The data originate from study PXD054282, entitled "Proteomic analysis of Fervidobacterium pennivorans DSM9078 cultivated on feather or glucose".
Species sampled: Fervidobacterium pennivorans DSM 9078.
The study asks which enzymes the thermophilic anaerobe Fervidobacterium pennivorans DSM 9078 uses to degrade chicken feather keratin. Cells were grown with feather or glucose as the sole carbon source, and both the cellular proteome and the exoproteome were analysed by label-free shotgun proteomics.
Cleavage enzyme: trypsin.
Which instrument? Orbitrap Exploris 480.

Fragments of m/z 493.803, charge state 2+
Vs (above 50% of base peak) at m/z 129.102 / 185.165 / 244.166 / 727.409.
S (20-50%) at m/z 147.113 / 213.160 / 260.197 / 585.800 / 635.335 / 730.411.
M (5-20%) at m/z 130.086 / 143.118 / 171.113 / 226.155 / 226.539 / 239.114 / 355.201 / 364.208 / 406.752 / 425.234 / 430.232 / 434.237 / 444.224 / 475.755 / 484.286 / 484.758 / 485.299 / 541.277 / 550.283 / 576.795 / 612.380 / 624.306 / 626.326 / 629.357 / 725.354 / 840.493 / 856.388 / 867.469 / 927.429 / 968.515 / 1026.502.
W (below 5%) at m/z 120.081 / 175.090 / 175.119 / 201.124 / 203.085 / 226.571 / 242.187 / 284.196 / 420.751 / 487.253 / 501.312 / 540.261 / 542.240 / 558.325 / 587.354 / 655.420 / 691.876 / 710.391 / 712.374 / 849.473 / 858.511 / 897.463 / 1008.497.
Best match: RDVLKDIK [probable]
Mods: none
Formula: C43H79N13O13
Theoretical neutral mass: 985.5920 Da
Protein: Ribosome-recycling factor (frr, H9U9N7)
Residues: 132-139
Protein's organism: Fervidobacterium pennivorans
Neutral mass: 985.591 Da
Labelled peaks:
  129.10 y_1-H2O
  130.09 y_1-NH3
  147.11 y_1
  242.19 y_2-H2O
  260.20 y_2
  355.20 b_6-H2O²⁺
  364.21 b_6²⁺
  420.75 b_7²⁺
  484.29 b_4
  612.38 b_5
  727.41 b_6
  840.49 b_7
Probable second peptide in the scan: VIVAMTHTAKGEPK (3+), giving b_2 213.16, y_2 244.17, y_4 430.23, y_5 558.33, y_6 629.36, y_7 730.41, y_8 867.47, y_9 968.52